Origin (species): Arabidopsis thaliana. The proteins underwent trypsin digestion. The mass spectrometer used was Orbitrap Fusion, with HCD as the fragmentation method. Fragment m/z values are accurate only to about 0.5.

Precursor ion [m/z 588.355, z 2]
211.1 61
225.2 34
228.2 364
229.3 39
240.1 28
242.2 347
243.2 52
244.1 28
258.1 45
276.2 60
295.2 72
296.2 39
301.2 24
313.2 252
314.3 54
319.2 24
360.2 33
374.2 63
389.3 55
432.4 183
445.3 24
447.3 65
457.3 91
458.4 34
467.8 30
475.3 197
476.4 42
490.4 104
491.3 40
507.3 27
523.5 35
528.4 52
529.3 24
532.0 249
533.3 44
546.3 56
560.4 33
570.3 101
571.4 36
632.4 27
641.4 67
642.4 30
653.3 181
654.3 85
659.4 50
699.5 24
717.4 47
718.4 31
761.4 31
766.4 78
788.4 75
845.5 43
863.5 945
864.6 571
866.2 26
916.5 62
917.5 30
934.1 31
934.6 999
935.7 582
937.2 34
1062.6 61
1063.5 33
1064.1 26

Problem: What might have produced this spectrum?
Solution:
  IKAPIYTIEK (very strong, 99%)

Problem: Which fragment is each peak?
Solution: 934.6 is y8+ | 863.5 is y7+ | 935.7 is y8+ isotope | 864.6 is y7+ isotope | 242.2 is b2+ | 313.2 is b3+ | 532.0 is y9++ | 432.4 is y7++ | 653.3 is y5+ | 490.4 is y4+ | 654.3 is y5+ isotope | 766.4 is y6+ | 295.2 is b3-H2O+ | 916.5 is y8-H2O+ | 1062.6 is y9+ | 276.2 is y2+ | 389.3 is y3+ | 258.1 is y2-H2O+ | 845.5 is y7-H2O+ | 491.3 is y4+ isotope | 523.5 is b5+ | 225.2 is b2-NH3+ | 1063.5 is y9+ isotope

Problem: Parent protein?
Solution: Splicing factor Cactin (CTN, F4I2J8), residues 647 to 656 (not unique: other genes encoding it, 2).